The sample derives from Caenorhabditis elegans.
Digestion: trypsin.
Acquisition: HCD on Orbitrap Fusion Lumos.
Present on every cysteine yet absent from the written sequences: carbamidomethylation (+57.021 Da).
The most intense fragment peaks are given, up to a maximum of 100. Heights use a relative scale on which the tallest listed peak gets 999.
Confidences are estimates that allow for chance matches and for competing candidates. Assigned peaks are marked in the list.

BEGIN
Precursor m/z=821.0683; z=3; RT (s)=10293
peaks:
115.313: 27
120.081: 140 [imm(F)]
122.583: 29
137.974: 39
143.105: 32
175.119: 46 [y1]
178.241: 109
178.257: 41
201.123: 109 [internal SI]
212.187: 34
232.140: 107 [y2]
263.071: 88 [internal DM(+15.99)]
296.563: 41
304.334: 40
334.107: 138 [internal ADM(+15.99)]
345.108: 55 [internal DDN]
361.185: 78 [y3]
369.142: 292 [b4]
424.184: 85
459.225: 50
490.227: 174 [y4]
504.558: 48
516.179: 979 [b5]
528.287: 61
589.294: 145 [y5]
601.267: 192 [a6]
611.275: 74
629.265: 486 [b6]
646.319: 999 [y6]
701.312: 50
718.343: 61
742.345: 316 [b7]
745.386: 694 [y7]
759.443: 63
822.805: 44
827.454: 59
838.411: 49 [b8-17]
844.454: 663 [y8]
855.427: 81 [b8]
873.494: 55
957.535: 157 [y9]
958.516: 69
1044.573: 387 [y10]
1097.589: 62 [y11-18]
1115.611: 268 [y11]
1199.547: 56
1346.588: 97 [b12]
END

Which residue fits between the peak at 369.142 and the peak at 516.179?
Gap of 147.037 observed, consistent with residue mass 147.035 for methionine (M) with oxidation.

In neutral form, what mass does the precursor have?
It is 2460.183 Da, since (m/z − 1.00728) × 3 gives that value.

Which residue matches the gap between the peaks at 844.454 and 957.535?
Gap: 113.081 | Match: leucine or isoleucine (L/I) | Residue mass: 113.084

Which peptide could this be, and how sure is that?
(-17.03)-QAADM(+15.99)ILLDDNFASIVVGVEEGR (firm)